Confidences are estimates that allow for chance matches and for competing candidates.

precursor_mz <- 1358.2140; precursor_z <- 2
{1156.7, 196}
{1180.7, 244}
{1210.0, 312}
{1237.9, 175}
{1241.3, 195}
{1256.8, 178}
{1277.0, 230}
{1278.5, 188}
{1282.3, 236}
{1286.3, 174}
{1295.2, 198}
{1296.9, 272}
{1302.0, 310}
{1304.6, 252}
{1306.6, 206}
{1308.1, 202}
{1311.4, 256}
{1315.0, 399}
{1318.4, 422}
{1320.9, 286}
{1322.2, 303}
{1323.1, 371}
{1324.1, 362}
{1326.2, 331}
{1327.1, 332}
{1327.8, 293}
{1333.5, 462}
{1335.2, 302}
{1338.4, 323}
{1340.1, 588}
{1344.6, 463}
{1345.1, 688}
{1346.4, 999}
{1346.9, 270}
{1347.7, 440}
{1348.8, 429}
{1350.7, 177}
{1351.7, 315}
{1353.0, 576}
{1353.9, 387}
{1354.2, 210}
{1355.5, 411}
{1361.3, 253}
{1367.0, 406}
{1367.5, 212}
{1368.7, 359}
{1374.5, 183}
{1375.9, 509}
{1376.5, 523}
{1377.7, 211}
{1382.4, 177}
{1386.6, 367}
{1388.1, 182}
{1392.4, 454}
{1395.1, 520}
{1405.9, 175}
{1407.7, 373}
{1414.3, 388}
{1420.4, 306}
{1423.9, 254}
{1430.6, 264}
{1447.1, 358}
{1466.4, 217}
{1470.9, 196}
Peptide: VGEPIAAIGNPFGLSGSMTSGIVSQLGR [55%]; alternatively anything else [45%]
Measured neutral mass: 2714.413 Da
Annotated peaks: no ion series assigned

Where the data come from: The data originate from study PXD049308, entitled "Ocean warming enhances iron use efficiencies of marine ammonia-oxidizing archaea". The analysed material came from Nitrosopumilus maritimus SCM1. Recorded for this sample: strain: SCM1; material: whole cells; medium: trace metal clean medium with 1 mM ammonia. Digestion: trypsin. The measurements were made on Orbitrap Fusion. Low-resolution MS/MS; allow 0.5 m/z on fragment masses.